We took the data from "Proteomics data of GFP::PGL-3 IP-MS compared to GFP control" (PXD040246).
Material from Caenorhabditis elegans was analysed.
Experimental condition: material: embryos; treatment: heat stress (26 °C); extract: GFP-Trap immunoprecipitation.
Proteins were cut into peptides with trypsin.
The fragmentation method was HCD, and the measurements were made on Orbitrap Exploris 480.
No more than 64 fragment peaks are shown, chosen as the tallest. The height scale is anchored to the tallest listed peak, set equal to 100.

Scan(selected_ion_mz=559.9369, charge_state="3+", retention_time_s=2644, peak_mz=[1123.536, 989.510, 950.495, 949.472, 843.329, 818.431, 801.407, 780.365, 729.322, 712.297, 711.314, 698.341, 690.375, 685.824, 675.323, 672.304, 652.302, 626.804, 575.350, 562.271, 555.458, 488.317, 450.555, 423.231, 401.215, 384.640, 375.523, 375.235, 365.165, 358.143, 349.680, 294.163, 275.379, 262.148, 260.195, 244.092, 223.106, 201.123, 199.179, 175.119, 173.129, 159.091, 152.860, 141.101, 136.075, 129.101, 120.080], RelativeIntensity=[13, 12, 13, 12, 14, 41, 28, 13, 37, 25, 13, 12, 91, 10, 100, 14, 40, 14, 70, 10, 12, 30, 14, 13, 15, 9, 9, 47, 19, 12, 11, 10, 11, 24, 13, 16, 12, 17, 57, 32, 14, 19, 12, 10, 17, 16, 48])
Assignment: SPMENIGMQDSLLSR
Est. probability: 0.99
Competing matches: none
Formula: C68H116N20O25S2; Calculated mass: 1676.7862 Da; Precursor mass error: +1.6 ppm
Marked peaks: y6 (690.375) | y5 (575.350) | y3 (375.235) | y7 (818.431) | b7 (729.322) | y1 (175.119) | y4 (488.317) | y7-NH3 (801.407) | b7-NH3 (712.297) | y2 (262.148) | int SL (201.123) | int EN (244.092) | int SL-CO (173.129) | b8-NH3 (843.329) | b6 (672.304) | b7-H2O (711.314) | int PME (358.143) | y8 (949.472)